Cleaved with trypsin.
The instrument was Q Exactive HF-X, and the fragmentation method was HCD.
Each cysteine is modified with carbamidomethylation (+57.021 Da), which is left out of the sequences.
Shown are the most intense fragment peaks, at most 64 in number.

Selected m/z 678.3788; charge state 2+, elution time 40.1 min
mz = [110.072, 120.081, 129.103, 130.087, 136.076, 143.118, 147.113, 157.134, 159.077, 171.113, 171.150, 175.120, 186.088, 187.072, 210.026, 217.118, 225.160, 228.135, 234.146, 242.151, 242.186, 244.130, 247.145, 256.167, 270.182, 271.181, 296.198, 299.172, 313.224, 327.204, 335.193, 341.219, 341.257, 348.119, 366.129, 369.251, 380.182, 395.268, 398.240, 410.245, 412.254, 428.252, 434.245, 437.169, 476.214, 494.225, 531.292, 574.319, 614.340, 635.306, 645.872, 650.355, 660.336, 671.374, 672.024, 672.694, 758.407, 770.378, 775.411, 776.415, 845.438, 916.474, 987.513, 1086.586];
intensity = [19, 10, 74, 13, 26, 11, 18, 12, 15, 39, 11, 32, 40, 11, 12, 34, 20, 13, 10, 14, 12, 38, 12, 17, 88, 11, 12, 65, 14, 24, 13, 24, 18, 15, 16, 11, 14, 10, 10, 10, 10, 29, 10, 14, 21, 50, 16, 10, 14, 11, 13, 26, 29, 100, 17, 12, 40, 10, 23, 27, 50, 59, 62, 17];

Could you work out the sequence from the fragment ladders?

The precursor appears at m/z 678.3788 with charge 2+; its neutral mass is 1354.743 Da.

y series (read from the C-terminus; start 19.018, water plus a proton):
y1 147.113: +128.095 = K
y2 234.146: +87.033 = S
y3 335.193: +101.047 = T
y? 574.319: +239.126 = a gap, left open
y? 671.374: +97.055 = P
y? 758.407: +87.033 = S
y? 845.438: +87.031 = S
y? 916.474: +71.036 = A
y? 987.513: +71.039 = A
y? 1086.586: +99.073 = V
From: last y ion; to: whole peptide (MH+); difference: 269.16 = a gap, left open

b series read N-terminus first; origin at a proton (1.007):
b2 171.113: +170.106 = a gap (could be A + V, or G + L/I, in either order)
b3 270.182: +99.069 = V
b4 369.251: +99.069 = V

Reading, N- to C-terminus: {170.106}VVAASSP{239.126}TSK (unresolved stretches are given as masses).

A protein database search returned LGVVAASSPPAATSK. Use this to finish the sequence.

The gap of 170.106 is LG, calculated 170.106.
The gap of 239.126 is PAA, calculated 239.127.
Its calculated mass is 1354.746 Da, and the precursor gives 1354.743.

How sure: 0.99
Peaks accounted for: y1-18 = 129.103; y1-17 = 130.087; a2 = 143.118; y1 = 147.113; b2 = 171.113; y2-17 = 217.118; y2 = 234.146; internal-VAA = 242.151; a3 = 242.186; internal-AAT = 244.130; internal-GVV = 256.167; b3 = 270.182; internal-GVVA = 327.204; y3 = 335.193; internal-VVAA = 341.219; a4 = 341.257; b4 = 369.251; y6 = 574.319; y7 = 671.374; y8 = 758.407; y9 = 845.438; y10 = 916.474; y11 = 987.513; y12 = 1086.586